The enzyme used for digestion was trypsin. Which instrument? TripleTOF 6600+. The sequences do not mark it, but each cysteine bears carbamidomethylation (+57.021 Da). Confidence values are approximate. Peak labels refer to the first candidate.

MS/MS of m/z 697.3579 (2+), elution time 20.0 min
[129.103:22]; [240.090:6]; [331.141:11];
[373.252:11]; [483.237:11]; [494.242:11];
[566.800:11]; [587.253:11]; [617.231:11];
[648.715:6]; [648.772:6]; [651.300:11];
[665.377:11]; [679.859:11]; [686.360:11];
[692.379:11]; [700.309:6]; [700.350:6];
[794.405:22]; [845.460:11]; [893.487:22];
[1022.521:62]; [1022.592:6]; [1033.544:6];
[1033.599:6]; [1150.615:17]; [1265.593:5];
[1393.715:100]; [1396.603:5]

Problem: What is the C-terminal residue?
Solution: That is arginine (R).

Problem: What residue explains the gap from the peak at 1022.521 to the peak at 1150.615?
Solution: A gap of 128.094 fits lysine (K), residue mass 128.095.

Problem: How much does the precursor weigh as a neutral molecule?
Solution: 1392.701 Da, i.e. (m/z − 1.00728) × 2.

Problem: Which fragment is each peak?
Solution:
- y3, 373.25
- y6, 794.41
- y7, 893.49
- y8, 1022.52
- y9, 1150.62
- y9-H2O^2, 566.80
- b4-H2O, 483.24
- precursor, 1393.72

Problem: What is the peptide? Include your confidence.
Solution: GWKEVEYEVVR
Conf.: near certain

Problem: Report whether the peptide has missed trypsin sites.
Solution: The missed-cleavage count is 1, with no cut after K3.

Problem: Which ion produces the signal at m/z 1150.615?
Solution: The peak at m/z 1150.615 is y9: the last 9 residues (KEVEYEVVR), charge 1+.

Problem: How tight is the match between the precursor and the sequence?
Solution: -1.8 ppm, based on a calculated m/z of 697.3592.

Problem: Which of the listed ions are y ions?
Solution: y3, y6, y7, y8 and y9.